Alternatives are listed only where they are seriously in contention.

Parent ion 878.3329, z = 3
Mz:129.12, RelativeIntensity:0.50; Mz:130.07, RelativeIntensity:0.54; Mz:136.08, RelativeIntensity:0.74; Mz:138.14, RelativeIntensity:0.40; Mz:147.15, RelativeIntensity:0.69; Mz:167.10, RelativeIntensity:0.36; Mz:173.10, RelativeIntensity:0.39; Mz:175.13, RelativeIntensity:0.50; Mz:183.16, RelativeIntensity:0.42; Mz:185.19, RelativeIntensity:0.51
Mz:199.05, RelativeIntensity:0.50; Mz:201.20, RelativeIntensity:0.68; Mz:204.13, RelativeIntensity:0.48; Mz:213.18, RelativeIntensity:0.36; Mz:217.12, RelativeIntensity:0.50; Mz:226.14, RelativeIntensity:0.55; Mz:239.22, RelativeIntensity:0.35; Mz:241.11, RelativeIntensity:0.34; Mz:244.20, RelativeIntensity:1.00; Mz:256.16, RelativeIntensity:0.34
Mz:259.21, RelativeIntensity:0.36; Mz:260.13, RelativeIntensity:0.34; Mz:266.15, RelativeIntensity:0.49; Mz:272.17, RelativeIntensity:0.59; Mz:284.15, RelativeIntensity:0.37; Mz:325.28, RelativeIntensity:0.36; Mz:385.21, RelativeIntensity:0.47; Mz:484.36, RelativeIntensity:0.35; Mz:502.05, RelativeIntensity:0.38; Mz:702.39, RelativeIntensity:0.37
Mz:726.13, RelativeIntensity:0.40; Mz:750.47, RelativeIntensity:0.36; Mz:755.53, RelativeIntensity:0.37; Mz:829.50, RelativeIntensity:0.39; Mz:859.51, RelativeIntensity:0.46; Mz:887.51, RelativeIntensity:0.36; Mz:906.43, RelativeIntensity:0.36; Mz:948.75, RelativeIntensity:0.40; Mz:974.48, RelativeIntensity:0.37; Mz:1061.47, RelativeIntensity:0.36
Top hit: unknown
Precursor neutral mass: 2631.977 Da

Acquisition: The sample was sourced from Mus musculus. Acquired on Orbitrap Fusion Lumos. Fragment m/z values are accurate only to about 0.5.